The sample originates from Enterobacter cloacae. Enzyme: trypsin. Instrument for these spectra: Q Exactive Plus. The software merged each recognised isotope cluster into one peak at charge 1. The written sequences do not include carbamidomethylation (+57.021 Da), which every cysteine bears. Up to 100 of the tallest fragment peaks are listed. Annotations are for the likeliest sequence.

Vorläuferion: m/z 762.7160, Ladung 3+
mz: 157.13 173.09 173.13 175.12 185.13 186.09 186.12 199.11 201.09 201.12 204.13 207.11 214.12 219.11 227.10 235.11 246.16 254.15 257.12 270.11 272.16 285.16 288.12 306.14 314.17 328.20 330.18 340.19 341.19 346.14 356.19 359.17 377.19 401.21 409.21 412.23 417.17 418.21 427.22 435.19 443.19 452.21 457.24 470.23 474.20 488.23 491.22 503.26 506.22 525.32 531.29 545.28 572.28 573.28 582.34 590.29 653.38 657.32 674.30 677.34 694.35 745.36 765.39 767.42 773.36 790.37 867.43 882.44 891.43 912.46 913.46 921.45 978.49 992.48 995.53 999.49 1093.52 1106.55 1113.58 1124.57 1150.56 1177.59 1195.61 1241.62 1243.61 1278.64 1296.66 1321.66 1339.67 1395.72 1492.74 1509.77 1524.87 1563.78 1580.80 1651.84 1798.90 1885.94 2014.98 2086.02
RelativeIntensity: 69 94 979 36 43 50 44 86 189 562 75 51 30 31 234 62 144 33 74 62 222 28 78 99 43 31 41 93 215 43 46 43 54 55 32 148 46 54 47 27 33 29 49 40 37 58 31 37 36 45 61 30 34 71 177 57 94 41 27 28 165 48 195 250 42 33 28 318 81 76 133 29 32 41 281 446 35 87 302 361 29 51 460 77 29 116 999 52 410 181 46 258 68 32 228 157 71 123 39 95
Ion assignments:
204.13,y2
341.19,y3
412.23,y4
525.32,y5
582.34,y6
653.38,y7
767.42,y8
882.44,y9
995.53,y10
1124.57,y11
1195.61,y12
1296.66,y13
1395.72,y14
1509.77,y15
1580.80,y16
1651.84,y17
1798.90,y18
1885.94,y19
2014.98,y20
2086.02,y21
201.12,b2
272.16,b3
401.21,b4
186.12,y2-H2O
978.49,y10-NH3
1106.55,y11-H2O
1177.59,y12-H2O
1278.64,y13-H2O
1492.74,y15-NH3
1563.78,y16-NH3
999.49,y20-NH3++
254.15,b3-H2O
470.23,b5-H2O
173.13,a2
157.13,int LA-CO
173.09,int TA
185.13,int LA
186.09,int AN
201.09,int AE
207.11,int SF-CO
214.12,int NV
219.11,int FA
235.11,int SF
257.12,int AAN
270.11,int AES-H2O
285.16,int ANV
288.12,int AES
306.14,int SFA
314.17,int LAE
356.19,int AANV
377.19,int SFAA
435.19,int AESF
Best hit: SLAESFAANVTAELDNAGLAHGK - 99%
PTMs: none | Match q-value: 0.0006 | Protein match: Glycine--tRNA ligase beta subunit (glyS, A0ABD0BSS2) | Position in protein: 22-44 | Taxon: Enterobacter cloacae | Precursor neutral mass: 2285.126 Da